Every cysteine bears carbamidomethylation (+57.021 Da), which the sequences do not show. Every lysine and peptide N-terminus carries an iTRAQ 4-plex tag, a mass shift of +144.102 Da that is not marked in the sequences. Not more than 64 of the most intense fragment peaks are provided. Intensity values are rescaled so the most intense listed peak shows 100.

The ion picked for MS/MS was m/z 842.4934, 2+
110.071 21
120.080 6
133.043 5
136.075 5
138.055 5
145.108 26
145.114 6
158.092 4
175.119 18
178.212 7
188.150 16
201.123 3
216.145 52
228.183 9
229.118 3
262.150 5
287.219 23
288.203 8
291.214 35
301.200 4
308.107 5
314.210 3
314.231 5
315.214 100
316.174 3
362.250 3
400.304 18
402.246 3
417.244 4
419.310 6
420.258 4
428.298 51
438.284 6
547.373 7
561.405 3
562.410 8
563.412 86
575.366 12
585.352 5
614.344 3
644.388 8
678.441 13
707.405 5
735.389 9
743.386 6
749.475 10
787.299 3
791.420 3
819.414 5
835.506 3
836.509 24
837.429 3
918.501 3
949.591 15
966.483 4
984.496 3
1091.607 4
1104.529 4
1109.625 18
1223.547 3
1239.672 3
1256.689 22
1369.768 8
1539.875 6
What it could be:
1. AVIFCLSADKK	0.99
Molecular formula: C68[13C]9H130N17[15N]3O19S; Monoisotopic mass: 1682.9755 Da; Intensity explained: 74%; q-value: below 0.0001; Protein match: Destrin (Dstn, Q9R0P5); Observed mass: 1682.972 Da; Order not fixed by the main ion series: none
Annotation:
imm. F 120.080
imm. C(cam) 133.043
intact tag 145.108
a1 188.150
int LS 201.123
b1 216.145
a2 287.219
y1 291.214
int FC 308.107
b2 315.214
a3 400.304
b3 428.298
a4 547.373
y2 563.412
b4 575.366
y3 678.441
a5 707.405
b5 735.389
y4 749.475
y5 836.509
y6 949.591
y7-H2O 1091.607
y7 1109.625
y8-NH3 1239.672
y8 1256.689
y9 1369.768

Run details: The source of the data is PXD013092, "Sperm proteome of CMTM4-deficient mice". The specimen is from Mus musculus. The protease here was trypsin. MS/MS acquired on Q Exactive.